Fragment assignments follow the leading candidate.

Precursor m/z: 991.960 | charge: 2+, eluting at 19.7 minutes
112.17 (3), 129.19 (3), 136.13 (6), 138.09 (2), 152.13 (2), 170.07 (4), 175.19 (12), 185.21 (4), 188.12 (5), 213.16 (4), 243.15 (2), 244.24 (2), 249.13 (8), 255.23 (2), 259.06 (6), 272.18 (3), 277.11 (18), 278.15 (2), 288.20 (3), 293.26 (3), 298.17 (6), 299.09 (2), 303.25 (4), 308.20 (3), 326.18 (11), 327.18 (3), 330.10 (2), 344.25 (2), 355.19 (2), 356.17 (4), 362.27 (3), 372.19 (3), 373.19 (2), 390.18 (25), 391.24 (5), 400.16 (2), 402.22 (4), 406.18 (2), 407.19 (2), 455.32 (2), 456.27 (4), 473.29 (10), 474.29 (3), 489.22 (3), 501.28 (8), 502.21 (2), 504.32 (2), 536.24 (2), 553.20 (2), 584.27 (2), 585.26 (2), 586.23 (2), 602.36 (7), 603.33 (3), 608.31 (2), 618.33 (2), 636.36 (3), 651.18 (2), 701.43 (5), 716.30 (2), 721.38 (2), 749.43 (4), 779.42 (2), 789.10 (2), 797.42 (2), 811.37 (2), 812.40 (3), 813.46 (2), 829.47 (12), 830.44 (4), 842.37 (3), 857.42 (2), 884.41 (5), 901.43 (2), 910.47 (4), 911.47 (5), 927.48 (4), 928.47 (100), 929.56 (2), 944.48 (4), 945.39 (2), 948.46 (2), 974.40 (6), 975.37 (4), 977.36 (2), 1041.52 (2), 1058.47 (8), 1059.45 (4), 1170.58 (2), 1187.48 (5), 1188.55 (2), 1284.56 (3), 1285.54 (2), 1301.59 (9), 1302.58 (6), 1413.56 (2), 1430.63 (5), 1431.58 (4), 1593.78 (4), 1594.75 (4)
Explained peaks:
ion	m/z
y1 +R	175.19
y2 +K	303.25
y3 +V	402.22
y4 +A	473.29
y5 +E	602.36
y6 +V	701.43
y7 +Q	829.47
y8 +D	944.48
y9 +N	1058.47
y11 +NE	1301.59
y12 +E	1430.63
y13 +Y	1593.78
b2 +M(ox)E	277.11
b3 +I	390.18
b4 +Y	553.20
y4-H2O	455.32
y4-NH3	456.27
y5-H2O	584.27
y7-H2O	811.37
y7-NH3	812.40
y8-NH3	927.48
y11-NH3	1284.56
y12-NH3	1413.56
b2-H2O	259.06
b3-H2O	372.19
a2	249.13
a3	362.27
Imm-Y	136.13
b3 isotope	391.24
y4 isotope	474.29
y5 isotope	603.33
y7-NH3 isotope	813.46
y7 isotope	830.44
y8 isotope	945.39
y9 isotope	1059.45
y11-NH3 isotope	1285.54
y11 isotope	1302.58
y12 isotope	1431.58
y13 isotope	1594.75
Sequence: M(ox)EIYENENDQVEAVKR
Assignment confidence: 99%
Modifications: oxidation on M1 | Elemental formula: C82H131N23O32S | Calculated mass: 1981.9051 Da | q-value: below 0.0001 | Protein match: Ancillary SecYEG translocon subunit (yfgM, P76576) | Protein's organism: Escherichia coli | Measured neutral mass: 1981.905 Da

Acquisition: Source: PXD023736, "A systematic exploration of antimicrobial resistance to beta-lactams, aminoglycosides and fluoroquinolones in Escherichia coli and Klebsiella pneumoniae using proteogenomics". Material from Escherichia coli was analysed. The enzyme used for digestion was trypsin. Data were collected with HCD fragmentation on Orbitrap Fusion Lumos. The fragment scans are low resolution (about ±0.5 m/z).